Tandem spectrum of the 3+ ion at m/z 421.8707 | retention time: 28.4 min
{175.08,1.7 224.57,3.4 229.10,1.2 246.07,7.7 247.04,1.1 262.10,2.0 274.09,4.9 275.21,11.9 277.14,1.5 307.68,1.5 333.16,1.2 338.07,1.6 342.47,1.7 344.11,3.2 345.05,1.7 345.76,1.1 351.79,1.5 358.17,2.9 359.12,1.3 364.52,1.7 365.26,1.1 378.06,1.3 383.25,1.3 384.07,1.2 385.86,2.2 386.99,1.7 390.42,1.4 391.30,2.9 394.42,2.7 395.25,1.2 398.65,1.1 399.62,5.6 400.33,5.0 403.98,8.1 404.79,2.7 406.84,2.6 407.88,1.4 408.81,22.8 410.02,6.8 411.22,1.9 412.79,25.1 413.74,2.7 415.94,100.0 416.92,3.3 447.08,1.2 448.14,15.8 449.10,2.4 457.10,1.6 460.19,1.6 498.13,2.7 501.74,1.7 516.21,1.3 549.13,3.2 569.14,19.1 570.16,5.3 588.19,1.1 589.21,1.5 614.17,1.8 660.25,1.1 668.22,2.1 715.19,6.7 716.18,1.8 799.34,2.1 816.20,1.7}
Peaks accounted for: 448.14 -> y4 | 224.57 -> y4²⁺ | 549.13 -> y5 | 275.21 -> y5²⁺ | 715.19 -> b6 | 358.17 -> b6²⁺ | 408.81 -> b7²⁺ | 399.62 -> b7-H2O²⁺ | 415.94 -> precursor-H2O³⁺ | 449.10 -> y4 13C | 716.18 -> b6 13C
Candidate: VHVTDYTN[Deamidated]ASR
Estimated probability: 0.95
Chemical formula: C53H82N16O20
Monoisotopic mass: 1262.5891 Da
Share of listed intensity explained: 52%
Bonds covered: 2 of 10
Source protein: Glycerol kinase (glpK, P0A6F4)
Position in protein: 179-189
Protein's organism: Escherichia coli
Order not fixed by the main ion series: V1-Y6, N8-R11

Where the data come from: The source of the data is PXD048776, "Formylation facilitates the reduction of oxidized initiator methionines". Sample: Escherichia coli. Experimental condition: method: C18 nanoLC, Orbitrap Fusion Lumos, positive mode, DDA CID. The enzyme used for digestion was trypsin. Fragmented using CID. Expect fragment mass errors of up to 0.5 m/z.